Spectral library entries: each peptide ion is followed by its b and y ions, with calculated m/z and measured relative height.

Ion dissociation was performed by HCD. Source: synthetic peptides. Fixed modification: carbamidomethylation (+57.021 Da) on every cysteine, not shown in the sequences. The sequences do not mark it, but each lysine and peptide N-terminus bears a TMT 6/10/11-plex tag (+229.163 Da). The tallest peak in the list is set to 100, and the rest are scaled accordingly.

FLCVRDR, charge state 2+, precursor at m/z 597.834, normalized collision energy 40
<pre>
175.119 : 100 <y1>,
290.146 : 8 <y2>,
377.239 : 27 <b1>,
453.265 : 6 <b5^2>,
490.323 : 20 <b2>,
510.779 : 15 <b6^2>,
545.315 : 1 <y4>,
650.353 : 27 <b3>,
749.422 : 11 <b4>,
818.430 : 2 <y6>,
905.523 : 7 <b5>,
1020.550 : 30 <b6>
</pre>

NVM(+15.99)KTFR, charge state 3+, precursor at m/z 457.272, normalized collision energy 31
<pre>
175.119 : 100 <y1>,
322.187 : 14 <y2>,
344.213 : 29 <b1>,
390.750 : 12 <y4^2>,
423.235 : 4 <y3>,
443.282 : 29 <b2>,
464.268 : 2 <y5^2>,
474.291 : 28 <b4^2>,
513.802 : 6 <y6^2>,
524.815 : 41 <b5^2>,
598.349 : 40 <b6^2>
</pre>

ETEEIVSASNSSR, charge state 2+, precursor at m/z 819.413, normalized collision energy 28
<pre>
175.119 : 38 <y1>,
262.151 : 11 <y2>,
349.183 : 12 <y3>,
359.213 : 100 <b1>,
460.260 : 21 <b2>,
589.303 : 43 <b3>,
621.295 : 17 <y6>,
708.327 : 45 <y7>,
718.346 : 71 <b4>,
807.396 : 39 <y8>,
831.430 : 86 <b5>,
920.480 : 44 <y9>,
930.498 : 68 <b6>,
1017.530 : 20 <b7>,
1049.522 : 32 <y10>,
1088.567 : 17 <b8>,
1175.599 : 11 <b9>,
1178.565 : 20 <y11>,
1279.612 : 57 <y12>,
1463.706 : 14 <b12>
</pre>

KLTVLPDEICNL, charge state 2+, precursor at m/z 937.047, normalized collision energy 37
<pre>
132.102 : 3 <y1>,
246.145 : 17 <y2>,
406.175 : 23 <y3>,
555.886 : 3 <b6^2>,
587.428 : 42 <b1>,
613.400 : 100 <b7^2>,
677.921 : 85 <b8^2>,
700.512 : 22 <b2>,
734.463 : 12 <b9^2>,
801.560 : 40 <b3>,
860.382 : 2 <y7>,
900.628 : 55 <b4>,
1013.712 : 57 <b5>,
1225.792 : 12 <b7>,
1354.835 : 10 <b8>
</pre>